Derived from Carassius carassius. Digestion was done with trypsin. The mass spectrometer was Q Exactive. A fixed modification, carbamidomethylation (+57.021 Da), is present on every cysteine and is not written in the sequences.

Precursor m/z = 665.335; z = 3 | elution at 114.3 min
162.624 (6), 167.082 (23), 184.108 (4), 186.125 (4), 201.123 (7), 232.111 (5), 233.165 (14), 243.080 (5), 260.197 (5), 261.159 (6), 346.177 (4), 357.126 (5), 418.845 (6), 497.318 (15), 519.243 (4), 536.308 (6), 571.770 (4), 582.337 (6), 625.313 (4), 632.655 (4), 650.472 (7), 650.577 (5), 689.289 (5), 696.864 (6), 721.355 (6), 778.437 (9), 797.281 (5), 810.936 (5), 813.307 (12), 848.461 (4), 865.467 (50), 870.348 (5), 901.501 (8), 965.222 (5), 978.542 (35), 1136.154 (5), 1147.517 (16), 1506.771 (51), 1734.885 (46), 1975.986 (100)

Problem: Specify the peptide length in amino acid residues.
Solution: Length: 17 residues.

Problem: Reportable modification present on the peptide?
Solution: Negative.

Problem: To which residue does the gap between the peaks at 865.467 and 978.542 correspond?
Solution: Difference 113.075, in line with leucine or isoleucine (L/I) (residue mass 113.084).

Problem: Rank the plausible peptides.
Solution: QMDLNNDGKLSLEEFIK [0.99]

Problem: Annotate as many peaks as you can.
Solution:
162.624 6 ?
167.082 23 ?
184.108 4 ?
186.125 4 int. GK
201.123 7 int. LS
232.111 5 a2+
233.165 14 int. FI-CO
243.080 5 b2-NH3+
260.197 5 y2+
261.159 6 int. FI
346.177 4 ?
357.126 5 b3-H2O+
418.845 6 ?
497.318 15 ?
519.243 4 int. LEEF
536.308 6 y4+
571.770 4 ?
582.337 6 y10++
625.313 4 ?
632.655 4 ?
650.472 7 ?
650.577 5 ?
689.289 5 ?
696.864 6 y12++
721.355 6 ?
778.437 9 y6+
797.281 5 ?
810.936 5 ?
813.307 12 b7-H2O+
848.461 4 ?
865.467 50 y7+
870.348 5 b8-H2O+
901.501 8 ?
965.222 5 ?
978.542 35 y8+
1136.154 5 ?
1147.517 16 ?
1506.771 51 y13+
1734.885 46 y15+
1975.986 100 ?

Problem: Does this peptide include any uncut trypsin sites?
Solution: n = 1; after K9.

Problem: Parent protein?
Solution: Neuron-specific calcium-binding protein hippocalcin (LOC113091836, A0A6P6NXR2, Carassius auratus), residues 155 to 171; number of other genes with the same peptide: 1.